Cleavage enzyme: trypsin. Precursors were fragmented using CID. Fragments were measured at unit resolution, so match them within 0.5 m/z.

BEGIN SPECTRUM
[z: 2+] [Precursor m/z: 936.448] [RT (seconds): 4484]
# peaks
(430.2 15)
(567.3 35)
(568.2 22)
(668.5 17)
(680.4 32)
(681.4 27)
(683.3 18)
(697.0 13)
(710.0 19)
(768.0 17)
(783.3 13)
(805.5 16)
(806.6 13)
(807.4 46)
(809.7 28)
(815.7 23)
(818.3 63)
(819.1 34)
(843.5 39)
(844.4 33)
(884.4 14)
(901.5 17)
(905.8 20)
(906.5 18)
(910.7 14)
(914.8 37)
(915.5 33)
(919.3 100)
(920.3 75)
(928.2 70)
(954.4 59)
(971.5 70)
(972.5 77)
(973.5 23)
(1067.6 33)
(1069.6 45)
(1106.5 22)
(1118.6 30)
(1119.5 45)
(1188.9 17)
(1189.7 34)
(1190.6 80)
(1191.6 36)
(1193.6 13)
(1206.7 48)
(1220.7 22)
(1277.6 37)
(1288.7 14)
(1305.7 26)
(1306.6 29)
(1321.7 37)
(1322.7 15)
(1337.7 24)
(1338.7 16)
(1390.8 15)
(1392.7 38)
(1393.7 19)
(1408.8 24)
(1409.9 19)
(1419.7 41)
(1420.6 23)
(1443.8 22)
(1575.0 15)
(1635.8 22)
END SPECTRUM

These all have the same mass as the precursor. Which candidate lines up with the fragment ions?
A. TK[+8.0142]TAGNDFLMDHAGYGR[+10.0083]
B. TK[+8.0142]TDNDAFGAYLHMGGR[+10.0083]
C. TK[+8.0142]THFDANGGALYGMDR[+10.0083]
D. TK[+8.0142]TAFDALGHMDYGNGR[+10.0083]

Option B, TK[+8.0142]TDNDAFGAYLHMGGR[+10.0083]. Per candidate, the matched b and y ions number 4 for A, 16 for B, 4 for C and 3 for D.

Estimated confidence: 99%
Peak annotations:
mz,ion
430.2,y4
567.3,y5
680.4,y6
843.5,y7
971.5,y9
1118.6,y10
1189.7,y11
710.0,y13++
683.3,b6
901.5,b8
1305.7,b12
884.4,b8-NH3
1288.7,b12-NH3